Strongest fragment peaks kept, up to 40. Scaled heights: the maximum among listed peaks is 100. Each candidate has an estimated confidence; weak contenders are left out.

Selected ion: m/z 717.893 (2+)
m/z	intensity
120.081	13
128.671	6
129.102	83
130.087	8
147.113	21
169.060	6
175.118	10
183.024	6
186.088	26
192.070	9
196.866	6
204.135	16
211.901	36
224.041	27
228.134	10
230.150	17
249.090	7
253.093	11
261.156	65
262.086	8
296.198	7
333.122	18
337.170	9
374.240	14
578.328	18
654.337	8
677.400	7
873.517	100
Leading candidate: ANM(ox)TKPVVGFIGGK (confidence 0.99)
Modifications: oxidation on M3
Formula: C64H107N17O18S
Protein match: Succinate--CoA ligase [ADP-forming] subunit alpha (sucD, P80865)
Peak assignments: 147.11: y1 | 204.14: y2 | 261.16: y3 | 374.24: y4 | 578.33: y6 | 677.40: y7 | 873.52: y9 | 186.09: b2 | 333.12: b3 | 129.10: y1-H2O | 130.09: y1-NH3 | 169.06: b2-NH3 | 228.13: int(IGG) | 230.15: int(TK) | 249.09: int(M(ox)T) | 262.09: int(NM(ox)) | 296.20: int(PVV) | 120.08: imm F

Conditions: Sample: Bacillus subtilis subsp. subtilis str. 168. Sample details: strain: 168. Digest: trypsin. The mass spectrometer used for acquisition was Q Exactive.